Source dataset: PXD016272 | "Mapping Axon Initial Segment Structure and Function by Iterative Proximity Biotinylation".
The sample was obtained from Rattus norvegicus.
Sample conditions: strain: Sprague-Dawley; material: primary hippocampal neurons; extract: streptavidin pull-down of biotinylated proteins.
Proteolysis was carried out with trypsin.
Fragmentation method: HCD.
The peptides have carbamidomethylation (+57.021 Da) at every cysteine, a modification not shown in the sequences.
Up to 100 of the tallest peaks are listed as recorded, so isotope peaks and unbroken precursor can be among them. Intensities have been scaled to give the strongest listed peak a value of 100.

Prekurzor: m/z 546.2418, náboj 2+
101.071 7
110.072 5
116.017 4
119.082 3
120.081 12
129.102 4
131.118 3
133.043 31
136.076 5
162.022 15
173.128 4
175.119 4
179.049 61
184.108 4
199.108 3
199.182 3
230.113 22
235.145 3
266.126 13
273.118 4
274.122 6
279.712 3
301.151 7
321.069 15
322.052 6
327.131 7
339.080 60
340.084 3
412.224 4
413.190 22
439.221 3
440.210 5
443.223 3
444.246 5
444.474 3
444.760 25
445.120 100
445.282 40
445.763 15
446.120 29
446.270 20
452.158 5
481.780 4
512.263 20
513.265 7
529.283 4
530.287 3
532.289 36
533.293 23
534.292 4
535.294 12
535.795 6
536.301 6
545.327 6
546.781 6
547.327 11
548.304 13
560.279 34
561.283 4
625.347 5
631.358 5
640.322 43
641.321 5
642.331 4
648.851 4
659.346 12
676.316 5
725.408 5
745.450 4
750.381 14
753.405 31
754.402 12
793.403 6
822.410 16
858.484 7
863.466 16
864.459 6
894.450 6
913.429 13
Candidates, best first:
- GAHFVQLCC: 0.99
Modifications: only the fixed ones
Molecular formula: C46H70N14O13S2
Calculated mass: 1090.4688 Da
Error: +0.2 ppm
Cleavage: one end was not made by the enzyme
Order not fixed by the main ion series: G1-H3
Assignments: 179.049 y1, 339.080 y2, 640.322 b6, 133.043 C(cam) immonium, 753.405 b7, 413.190 b4, 512.263 b5, 321.069 y2-H2O, 266.126 b3, 913.429 b8, 120.081 F immonium, 101.071 a2, 513.265 b5 iso1, 641.321 b6 iso1, 725.408 a7, 110.072 H immonium, 452.158 y3, 340.084 y2 iso1